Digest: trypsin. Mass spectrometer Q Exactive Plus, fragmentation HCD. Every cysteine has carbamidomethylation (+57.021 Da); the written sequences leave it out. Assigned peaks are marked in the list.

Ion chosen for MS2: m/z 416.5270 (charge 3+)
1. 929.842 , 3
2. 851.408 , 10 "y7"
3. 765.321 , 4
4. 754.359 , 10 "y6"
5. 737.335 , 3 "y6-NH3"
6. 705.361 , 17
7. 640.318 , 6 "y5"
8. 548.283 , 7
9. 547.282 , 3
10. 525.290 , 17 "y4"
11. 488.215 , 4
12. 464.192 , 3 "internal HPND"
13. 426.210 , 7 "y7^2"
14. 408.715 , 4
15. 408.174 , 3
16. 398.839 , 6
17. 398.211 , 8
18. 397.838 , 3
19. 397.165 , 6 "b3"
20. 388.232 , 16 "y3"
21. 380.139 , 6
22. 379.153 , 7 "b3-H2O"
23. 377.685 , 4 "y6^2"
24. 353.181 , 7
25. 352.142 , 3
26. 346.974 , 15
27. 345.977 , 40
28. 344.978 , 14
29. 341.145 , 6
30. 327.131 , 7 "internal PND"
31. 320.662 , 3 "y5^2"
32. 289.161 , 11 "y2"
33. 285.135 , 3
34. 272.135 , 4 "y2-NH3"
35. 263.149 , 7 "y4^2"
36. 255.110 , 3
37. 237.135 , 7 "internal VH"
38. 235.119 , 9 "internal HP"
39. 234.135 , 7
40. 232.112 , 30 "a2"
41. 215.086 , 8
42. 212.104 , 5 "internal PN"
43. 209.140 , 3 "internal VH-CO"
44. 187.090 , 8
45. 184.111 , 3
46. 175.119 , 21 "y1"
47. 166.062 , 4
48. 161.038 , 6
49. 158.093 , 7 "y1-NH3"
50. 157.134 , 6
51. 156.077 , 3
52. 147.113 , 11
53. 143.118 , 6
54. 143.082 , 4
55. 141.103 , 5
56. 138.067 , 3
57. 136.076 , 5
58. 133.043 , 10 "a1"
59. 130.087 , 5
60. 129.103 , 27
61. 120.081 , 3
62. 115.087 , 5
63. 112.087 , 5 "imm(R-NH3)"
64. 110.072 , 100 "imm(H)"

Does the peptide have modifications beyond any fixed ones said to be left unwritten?
The answer is no.

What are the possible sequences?
- CVHPNDHVNR (99%)

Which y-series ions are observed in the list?
y1, y2, y3, y4, y5, y6 and y7.

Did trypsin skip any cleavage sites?
None.

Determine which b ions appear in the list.
b3.

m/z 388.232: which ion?
That's y3 at m/z 388.232, in other words the last 3 residues (VNR), charge 1+.